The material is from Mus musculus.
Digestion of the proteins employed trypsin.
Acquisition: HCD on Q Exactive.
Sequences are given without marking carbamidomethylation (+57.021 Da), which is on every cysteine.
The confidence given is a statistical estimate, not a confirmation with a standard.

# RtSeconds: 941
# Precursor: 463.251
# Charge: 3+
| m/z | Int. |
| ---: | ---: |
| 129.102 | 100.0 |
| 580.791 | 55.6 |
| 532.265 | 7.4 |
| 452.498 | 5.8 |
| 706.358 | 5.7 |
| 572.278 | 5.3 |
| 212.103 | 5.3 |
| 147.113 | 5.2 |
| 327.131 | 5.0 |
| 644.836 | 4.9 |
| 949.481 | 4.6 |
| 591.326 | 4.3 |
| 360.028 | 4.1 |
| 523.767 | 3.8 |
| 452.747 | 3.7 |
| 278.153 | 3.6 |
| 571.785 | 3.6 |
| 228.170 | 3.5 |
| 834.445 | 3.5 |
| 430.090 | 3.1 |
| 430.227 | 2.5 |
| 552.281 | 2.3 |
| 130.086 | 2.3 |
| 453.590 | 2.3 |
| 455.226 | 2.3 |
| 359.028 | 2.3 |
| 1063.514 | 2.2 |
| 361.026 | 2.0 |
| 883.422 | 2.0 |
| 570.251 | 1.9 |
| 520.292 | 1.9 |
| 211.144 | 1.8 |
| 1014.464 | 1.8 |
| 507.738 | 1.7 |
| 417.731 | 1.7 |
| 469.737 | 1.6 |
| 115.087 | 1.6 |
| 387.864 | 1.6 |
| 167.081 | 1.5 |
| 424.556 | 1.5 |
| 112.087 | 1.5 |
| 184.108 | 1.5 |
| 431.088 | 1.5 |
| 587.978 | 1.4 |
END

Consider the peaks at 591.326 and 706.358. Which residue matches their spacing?
A residue mass of 115.027, that of aspartate (D), matches the observed gap of 115.032.

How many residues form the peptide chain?
Length: 11 residues.

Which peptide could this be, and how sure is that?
{"VKPNDKDAK[GG]MK": 0.99}

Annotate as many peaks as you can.
129.10 is y_1-H2O, 130.09 is y_1-NH3, 147.11 is y_1, 184.11 is PN-CO internal, 211.14 is b_2-NH3, 212.10 is PN internal, 228.17 is b_2, 278.15 is y_2, 327.13 is PND internal, 417.73 is y_6^2+, 430.23 is y_10^3+, 455.23 is KPND internal, 520.29 is y_3, 532.27 is y_8^2+, 570.25 is PNDKD internal, 571.79 is y_9-H2O^2+, 572.28 is y_9-NH3^2+, 580.79 is y_9^2+, 591.33 is y_4, 644.84 is y_10^2+, 706.36 is y_5, 834.45 is y_6, 949.48 is y_7, 1063.51 is y_8